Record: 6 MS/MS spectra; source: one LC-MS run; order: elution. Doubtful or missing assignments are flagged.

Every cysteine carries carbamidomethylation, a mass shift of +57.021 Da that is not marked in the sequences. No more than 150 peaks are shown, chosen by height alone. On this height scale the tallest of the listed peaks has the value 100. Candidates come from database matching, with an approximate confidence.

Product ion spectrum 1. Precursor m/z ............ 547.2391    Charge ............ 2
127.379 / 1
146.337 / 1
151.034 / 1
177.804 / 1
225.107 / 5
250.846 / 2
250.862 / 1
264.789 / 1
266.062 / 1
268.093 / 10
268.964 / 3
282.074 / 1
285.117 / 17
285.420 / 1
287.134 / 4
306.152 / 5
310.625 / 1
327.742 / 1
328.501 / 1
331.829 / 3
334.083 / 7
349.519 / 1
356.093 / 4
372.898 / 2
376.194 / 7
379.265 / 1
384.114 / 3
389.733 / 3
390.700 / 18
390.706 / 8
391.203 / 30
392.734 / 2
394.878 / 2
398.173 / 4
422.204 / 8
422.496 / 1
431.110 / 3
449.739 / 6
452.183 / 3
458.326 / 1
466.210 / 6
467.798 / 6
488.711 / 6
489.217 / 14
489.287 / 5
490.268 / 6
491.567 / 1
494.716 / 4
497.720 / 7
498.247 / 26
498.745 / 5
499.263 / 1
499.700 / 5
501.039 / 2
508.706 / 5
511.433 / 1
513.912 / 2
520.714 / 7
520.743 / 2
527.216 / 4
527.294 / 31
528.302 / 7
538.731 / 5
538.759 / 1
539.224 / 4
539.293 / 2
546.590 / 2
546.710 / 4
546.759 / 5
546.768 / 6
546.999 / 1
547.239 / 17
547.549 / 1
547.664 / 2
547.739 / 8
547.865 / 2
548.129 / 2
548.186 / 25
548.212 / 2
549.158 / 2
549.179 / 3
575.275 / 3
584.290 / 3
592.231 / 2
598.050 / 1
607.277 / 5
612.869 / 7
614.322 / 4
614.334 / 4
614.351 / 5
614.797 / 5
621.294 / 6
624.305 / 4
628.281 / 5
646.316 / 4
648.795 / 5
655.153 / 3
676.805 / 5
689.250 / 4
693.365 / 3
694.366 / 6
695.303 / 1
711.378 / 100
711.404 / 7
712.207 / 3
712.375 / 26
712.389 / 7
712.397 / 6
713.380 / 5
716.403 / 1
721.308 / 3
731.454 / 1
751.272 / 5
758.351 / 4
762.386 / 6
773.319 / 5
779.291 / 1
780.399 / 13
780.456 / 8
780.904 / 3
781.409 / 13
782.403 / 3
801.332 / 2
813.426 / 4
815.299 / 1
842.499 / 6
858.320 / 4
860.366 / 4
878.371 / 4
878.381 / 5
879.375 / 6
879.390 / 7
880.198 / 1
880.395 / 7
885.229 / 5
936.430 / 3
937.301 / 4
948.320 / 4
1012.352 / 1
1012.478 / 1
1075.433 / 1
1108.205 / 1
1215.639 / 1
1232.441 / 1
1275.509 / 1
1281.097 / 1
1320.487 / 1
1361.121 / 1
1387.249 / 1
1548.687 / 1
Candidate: SQS[Phospho]PSPSPAR, probability 99%
Share of listed intensity explained: 39% | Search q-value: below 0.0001 | Order not fixed by the main ion series: S1-Q2, P6-S7, P8-R10
Explained peaks:
527.294: y5
614.322: y6
711.378: y7
878.381: y8
751.272: b7
693.365: y7-H2O
694.366: y7-NH3
780.399: y8-H3PO4
860.366: y8-H2O
390.706: y8-H3PO4++
494.716: y9-H2O++
285.117: b3-H3PO4
549.179: b5-H2O
498.247: parent-H3PO4++
538.731: parent-NH3++
547.239: parent++
498.745: parent-H3PO4++ isotope
528.302: y5 isotope
547.739: parent++ isotope
712.375: y7 isotope
713.380: y7 2nd isotope
781.409: y8-H3PO4 isotope

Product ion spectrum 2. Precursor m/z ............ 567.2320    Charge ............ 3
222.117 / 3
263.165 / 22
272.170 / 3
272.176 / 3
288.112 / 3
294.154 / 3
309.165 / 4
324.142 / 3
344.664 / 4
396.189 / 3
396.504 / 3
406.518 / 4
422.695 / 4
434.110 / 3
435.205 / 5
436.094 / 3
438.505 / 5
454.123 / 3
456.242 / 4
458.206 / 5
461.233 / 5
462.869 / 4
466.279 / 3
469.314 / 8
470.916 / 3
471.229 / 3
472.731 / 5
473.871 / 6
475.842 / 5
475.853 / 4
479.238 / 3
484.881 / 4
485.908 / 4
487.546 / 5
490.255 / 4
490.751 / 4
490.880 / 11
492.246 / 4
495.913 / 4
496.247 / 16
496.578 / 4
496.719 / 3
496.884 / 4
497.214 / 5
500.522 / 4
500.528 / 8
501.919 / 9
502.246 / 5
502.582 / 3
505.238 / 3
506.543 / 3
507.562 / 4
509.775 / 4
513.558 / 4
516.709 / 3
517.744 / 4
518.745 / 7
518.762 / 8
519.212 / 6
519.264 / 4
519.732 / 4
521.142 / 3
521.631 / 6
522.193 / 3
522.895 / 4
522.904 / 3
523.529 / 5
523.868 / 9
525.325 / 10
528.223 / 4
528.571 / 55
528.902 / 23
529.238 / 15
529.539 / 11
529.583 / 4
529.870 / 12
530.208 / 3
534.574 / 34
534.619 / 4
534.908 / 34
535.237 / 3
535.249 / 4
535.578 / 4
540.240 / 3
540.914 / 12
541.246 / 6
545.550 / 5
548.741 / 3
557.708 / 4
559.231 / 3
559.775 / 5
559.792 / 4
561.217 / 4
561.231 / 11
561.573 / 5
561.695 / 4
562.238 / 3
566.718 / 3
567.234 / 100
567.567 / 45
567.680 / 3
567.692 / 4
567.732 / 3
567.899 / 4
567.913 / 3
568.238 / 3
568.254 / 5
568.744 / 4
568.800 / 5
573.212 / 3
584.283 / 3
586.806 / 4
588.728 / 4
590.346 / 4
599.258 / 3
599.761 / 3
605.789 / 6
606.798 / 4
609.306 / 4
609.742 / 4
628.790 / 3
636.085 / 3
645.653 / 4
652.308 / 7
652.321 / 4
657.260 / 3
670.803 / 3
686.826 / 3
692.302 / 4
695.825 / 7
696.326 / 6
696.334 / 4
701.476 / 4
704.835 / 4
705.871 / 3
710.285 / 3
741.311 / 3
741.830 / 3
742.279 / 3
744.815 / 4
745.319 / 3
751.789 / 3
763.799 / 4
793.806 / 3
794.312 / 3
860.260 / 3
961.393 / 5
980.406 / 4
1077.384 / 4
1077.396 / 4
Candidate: LSGEHS[Phospho]ESST[Phospho]PRPR, probability 35%; LS[Phospho]GEHSESST[Phospho]PRPR, probability 15%; LSGEHSES[Phospho]ST[Phospho]PRPR, probability 10%; LSGEHSESS[Phospho]T[Phospho]PRPR, probability 10%; anything else, probability 30%
Localization is not certain.
Explained peaks for the first candidate:
272.170: y2
525.325: y4
263.165: y4++
588.728: y9++
657.260: y10++
500.528: y12+++
793.806: y13++
529.539: y13+++
344.664: y5-H2O++
456.242: y8-H3PO4++
496.719: y8-NH3++
744.815: y13-H3PO4++
1077.384: b10-H3PO4
534.574: parent-H3PO4+++
561.231: parent-H2O+++
567.234: parent+++
529.870: y13+++ isotope
530.208: y13+++ 2nd isotope
534.908: parent-H3PO4+++ isotope
535.237: parent-H3PO4+++ 2nd isotope
567.567: parent+++ isotope
745.319: y13-H3PO4++ isotope
794.312: y13++ isotope

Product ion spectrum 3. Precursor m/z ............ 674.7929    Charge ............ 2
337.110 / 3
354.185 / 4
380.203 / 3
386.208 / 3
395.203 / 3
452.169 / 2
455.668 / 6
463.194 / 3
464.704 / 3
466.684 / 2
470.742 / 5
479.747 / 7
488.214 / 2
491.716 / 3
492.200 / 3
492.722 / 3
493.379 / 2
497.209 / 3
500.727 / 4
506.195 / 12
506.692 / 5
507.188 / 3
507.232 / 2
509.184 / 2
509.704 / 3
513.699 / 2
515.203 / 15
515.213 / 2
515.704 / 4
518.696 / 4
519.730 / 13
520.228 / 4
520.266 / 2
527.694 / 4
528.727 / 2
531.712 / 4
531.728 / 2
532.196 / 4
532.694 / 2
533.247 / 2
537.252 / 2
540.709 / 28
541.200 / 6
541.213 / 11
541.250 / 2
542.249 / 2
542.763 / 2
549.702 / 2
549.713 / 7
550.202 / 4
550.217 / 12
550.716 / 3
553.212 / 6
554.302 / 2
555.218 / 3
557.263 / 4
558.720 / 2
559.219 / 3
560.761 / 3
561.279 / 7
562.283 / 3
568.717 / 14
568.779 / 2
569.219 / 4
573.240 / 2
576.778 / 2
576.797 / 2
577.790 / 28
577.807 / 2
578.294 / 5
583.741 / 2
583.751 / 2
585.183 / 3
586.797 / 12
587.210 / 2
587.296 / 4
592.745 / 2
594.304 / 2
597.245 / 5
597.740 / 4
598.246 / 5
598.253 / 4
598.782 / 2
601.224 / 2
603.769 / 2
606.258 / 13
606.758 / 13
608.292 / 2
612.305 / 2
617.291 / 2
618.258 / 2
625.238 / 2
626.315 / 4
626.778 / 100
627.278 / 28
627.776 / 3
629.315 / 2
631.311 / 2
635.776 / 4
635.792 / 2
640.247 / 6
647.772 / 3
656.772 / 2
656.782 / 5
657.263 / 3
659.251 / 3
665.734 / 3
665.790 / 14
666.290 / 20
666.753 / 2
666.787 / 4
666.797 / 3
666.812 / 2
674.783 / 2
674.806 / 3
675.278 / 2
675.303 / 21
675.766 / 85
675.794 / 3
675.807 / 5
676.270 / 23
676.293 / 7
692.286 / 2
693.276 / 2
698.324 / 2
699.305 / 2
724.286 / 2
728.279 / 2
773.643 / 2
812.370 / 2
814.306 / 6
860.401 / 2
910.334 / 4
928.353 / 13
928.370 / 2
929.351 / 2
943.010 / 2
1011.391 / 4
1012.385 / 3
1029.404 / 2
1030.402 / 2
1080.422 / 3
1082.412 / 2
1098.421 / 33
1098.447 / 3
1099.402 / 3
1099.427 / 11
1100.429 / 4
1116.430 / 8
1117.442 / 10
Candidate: RGS[Phospho]ATSSSNTSLT, probability 90%
Share of listed intensity explained: 26% | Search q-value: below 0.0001 | Order not fixed by the main ion series: R1-A4, L12-T13
Explained peaks:
452.169: b4
553.212: b5
640.247: b6
814.306: b8
928.353: b9
1029.404: b10
515.203: b10++
1116.430: b11
558.720: b11++
1117.442: y11-H2O
354.185: b4-H3PO4
910.334: b9-H2O
455.668: b9-H2O++
1011.391: b10-H2O
506.195: b10-H2O++
1098.421: b11-H2O
1099.402: b11-NH3
549.713: b11-H2O++
550.202: b11-NH3++
606.258: b12-H2O++
665.790: parent-H2O++
666.290: parent-NH3++
506.692: b10-H2O++ isotope
515.704: b10++ isotope
559.219: b11++ isotope
606.758: b12-H2O++ isotope
666.787: parent-NH3++ isotope
666.797: parent-NH3++ isotope
929.351: b9 isotope
1030.402: b10 isotope
1099.427: b11-H2O isotope
1100.429: b11-H2O 2nd isotope

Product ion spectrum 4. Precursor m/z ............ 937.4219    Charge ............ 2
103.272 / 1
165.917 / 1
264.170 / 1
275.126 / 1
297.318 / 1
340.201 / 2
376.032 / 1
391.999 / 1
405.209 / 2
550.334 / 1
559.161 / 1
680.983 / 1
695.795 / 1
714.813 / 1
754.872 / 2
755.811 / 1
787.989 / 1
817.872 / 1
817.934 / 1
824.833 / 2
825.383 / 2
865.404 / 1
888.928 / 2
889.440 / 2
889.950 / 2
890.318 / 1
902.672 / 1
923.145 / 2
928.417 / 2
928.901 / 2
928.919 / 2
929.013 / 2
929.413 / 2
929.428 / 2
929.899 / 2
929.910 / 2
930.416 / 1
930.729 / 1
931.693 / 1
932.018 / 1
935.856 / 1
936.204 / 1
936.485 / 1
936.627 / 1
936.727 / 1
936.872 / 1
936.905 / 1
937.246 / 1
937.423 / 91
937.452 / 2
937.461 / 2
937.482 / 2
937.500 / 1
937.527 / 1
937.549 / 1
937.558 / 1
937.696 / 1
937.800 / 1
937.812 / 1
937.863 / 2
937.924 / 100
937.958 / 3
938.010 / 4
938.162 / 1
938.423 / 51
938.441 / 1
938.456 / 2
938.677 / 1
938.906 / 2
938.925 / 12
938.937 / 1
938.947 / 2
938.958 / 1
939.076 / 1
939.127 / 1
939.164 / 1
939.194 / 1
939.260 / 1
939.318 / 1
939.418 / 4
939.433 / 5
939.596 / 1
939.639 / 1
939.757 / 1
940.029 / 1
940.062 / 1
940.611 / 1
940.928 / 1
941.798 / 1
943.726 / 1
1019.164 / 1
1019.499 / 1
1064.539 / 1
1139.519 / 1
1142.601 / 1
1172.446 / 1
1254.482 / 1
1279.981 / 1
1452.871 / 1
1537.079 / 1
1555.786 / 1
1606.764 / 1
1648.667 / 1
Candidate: KPNPLANSNTSGYSES[Phospho]K, probability 30%; KPNPLANSNTSGY[Phospho]SESK, probability 10%; KPNPLANSNTSGYS[Phospho]ESK, probability 10%; KPNPLANSNTS[Phospho]GYSESK, probability 5%; anything else, probability 45%
Localization is not certain.
Explained peaks for the first candidate:
1648.667: y15
824.833: y15++
340.201: b3
550.334: b5
928.417: parent-H2O++
928.901: parent-NH3++
937.423: parent++
928.919: parent-H2O++ isotope
929.413: parent-H2O++ 2nd isotope
929.428: parent-H2O++ 2nd isotope
929.910: parent-H2O++ 3rd isotope

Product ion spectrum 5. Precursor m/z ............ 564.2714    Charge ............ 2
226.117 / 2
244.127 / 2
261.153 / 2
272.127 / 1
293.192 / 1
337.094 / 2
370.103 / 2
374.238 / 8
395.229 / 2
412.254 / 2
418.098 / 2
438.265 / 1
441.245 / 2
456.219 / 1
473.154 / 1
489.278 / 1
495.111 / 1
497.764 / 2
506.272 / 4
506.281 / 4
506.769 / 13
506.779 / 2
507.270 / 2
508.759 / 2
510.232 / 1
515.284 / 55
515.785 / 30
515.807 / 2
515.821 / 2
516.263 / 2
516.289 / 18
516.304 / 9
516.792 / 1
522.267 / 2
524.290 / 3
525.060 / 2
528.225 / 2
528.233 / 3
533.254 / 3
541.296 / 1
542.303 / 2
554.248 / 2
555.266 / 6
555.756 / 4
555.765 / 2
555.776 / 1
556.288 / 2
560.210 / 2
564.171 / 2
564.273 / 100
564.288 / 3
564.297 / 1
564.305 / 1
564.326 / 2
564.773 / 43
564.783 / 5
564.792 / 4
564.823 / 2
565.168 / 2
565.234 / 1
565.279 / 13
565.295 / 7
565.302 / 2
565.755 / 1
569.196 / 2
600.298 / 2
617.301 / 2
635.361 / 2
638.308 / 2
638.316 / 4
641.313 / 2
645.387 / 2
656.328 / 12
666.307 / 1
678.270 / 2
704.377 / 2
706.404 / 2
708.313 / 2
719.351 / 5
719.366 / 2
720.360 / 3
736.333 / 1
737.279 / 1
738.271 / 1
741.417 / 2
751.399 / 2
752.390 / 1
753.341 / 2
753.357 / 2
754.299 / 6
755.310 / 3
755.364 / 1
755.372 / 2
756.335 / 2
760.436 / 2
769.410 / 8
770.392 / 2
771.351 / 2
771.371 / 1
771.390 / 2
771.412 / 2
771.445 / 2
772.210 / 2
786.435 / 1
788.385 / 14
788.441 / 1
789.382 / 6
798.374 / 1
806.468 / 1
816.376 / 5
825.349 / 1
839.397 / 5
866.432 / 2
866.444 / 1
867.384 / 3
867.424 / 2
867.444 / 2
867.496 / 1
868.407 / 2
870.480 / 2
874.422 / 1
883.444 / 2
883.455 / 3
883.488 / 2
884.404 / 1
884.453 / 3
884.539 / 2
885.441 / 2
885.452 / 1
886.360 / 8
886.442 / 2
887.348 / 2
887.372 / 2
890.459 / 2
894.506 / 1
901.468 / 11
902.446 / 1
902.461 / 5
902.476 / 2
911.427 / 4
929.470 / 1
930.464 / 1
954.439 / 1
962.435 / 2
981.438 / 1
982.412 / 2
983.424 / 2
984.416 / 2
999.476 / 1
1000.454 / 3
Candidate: KIS[Phospho]TEDINK, probability 95%
Share of listed intensity explained: 34% | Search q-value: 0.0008 | Order not fixed by the main ion series: K1-I2, E5-D6
Explained peaks:
261.153: y2
374.238: y3
719.351: y6
886.360: y7
510.232: b4
754.299: b6
867.384: b7
981.438: b8
244.127: y2-NH3
600.298: y5-H2O
788.385: y7-H3PO4
901.468: y8-H3PO4
982.412: y8-NH3
412.254: b4-H3PO4
541.296: b5-H3PO4
656.328: b6-H3PO4
737.279: b6-NH3
769.410: b7-H3PO4
883.455: b8-H3PO4
515.284: parent-H3PO4++
555.266: parent-H2O++
555.756: parent-NH3++
515.785: parent-H3PO4++ isotope
555.765: parent-H2O++ isotope
720.360: y6 isotope
755.310: b6 isotope
789.382: y7-H3PO4 isotope
884.453: b8-H3PO4 isotope
885.452: b8-H3PO4 2nd isotope
887.372: y7 isotope
902.476: y8-H3PO4 isotope
983.424: y8-NH3 isotope

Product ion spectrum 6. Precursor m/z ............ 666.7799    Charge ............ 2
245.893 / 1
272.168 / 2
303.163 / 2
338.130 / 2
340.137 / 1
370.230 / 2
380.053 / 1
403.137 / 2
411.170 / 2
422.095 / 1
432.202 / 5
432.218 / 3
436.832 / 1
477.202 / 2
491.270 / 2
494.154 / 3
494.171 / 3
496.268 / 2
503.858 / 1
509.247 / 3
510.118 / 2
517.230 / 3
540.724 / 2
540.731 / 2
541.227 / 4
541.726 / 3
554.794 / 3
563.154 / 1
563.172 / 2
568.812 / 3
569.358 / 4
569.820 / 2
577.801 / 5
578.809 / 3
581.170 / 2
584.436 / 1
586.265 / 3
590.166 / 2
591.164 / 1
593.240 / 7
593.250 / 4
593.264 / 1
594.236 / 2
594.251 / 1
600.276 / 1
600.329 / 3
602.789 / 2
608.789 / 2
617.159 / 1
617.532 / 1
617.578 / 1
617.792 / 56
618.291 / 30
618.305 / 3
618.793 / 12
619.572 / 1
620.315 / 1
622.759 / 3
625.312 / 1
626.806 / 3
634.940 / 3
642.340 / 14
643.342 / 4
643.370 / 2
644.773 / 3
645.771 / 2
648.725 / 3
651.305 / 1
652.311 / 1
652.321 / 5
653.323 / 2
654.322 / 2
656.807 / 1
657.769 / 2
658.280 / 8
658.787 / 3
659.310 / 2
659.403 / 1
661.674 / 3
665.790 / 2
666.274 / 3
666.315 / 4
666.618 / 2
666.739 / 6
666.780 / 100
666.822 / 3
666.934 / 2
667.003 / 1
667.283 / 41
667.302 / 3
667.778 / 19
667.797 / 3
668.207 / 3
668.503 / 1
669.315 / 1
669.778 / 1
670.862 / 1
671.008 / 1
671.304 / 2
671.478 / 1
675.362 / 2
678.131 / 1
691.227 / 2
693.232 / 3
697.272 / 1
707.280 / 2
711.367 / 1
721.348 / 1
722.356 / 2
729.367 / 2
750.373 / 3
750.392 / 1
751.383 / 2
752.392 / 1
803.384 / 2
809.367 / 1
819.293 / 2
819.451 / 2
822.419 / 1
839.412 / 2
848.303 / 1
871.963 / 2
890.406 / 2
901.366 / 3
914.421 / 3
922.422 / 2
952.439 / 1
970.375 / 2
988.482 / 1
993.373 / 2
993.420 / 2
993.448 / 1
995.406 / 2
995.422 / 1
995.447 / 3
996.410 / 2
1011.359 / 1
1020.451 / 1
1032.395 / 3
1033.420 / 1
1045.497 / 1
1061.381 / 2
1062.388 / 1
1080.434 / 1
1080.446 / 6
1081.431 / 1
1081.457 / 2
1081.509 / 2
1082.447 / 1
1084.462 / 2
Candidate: S[Phospho]RSLS[Phospho]PICPR, probability 55%; SRS[Phospho]LS[Phospho]PICPR, probability 25%; S[Phospho]RS[Phospho]LSPICPR, probability 10%
Localization is not certain.
Explained peaks for the first candidate:
272.168: y2
432.202: y3
642.340: y5
922.422: y7
691.227: b5
901.366: b7
1061.381: b8
625.312: y5-NH3
711.367: y6-H3PO4
593.240: b5-H3PO4
803.384: b7-H3PO4
617.792: parent-H3PO4++
657.769: parent-H2O++
658.280: parent-NH3++
666.780: parent++
618.291: parent-H3PO4++ isotope
618.793: parent-H3PO4++ 2nd isotope
643.342: y5 isotope
658.787: parent-NH3++ isotope
1062.388: b8 isotope

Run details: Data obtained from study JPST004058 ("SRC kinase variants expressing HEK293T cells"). The sample under study is from Homo sapiens. Conditions of this sample: strain: HEK293T; material: cell lysate; extract: TiO2 phosphopeptide enrichment. The digesting enzyme was trypsin.